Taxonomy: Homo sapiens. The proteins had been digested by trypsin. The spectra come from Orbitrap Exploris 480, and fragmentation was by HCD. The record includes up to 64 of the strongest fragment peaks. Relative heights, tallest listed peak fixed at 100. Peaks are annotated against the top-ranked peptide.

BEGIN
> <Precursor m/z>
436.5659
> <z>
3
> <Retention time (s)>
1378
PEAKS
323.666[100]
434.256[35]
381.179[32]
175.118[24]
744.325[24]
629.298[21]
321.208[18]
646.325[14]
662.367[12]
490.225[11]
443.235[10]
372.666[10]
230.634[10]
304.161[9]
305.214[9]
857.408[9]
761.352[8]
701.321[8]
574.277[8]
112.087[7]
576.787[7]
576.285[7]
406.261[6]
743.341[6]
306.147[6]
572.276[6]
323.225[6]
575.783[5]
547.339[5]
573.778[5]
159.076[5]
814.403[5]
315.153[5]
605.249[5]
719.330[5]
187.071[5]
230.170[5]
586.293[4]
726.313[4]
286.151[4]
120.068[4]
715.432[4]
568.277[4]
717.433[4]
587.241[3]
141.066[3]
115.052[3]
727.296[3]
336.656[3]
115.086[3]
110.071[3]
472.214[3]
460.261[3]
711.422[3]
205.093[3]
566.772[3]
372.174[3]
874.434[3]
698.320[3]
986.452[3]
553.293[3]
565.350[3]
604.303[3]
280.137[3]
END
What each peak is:
y1+ +R 175.118
y2+ +E 304.161
y3+ +R 460.261
y3++ 230.634
y5+ +GE 646.325
y5++ 323.666
y6+ +D 761.352
y6++ 381.179
y7+ +L 874.434
b1+ +(+304.21)-E 434.256
b2+ +L 547.339
b3+ +D 662.367
y2-H2O+ 286.151
y3-NH3+ 443.235
y4-NH3+ 572.276
y5-NH3+ 629.298
y5-NH3++ 315.153
y6-H2O+ 743.341
y6-NH3+ 744.325
y6-H2O++ 372.174
y6-NH3++ 372.666
y7-NH3+ 857.408
a1+ 406.261
int GE-CO 159.076
int GE 187.071
int GERE 472.214
imm R-NH3 112.087
intact tag 305.214
Rank 1: (+304.21)-ELDGERER - 99%
Calculated mass: 1306.6802 Da | Precursor error: -3.3 ppm | Intensity explained: 70% | Cleavages seen: 6 of 7 | Stretches of unproven order: G4-E5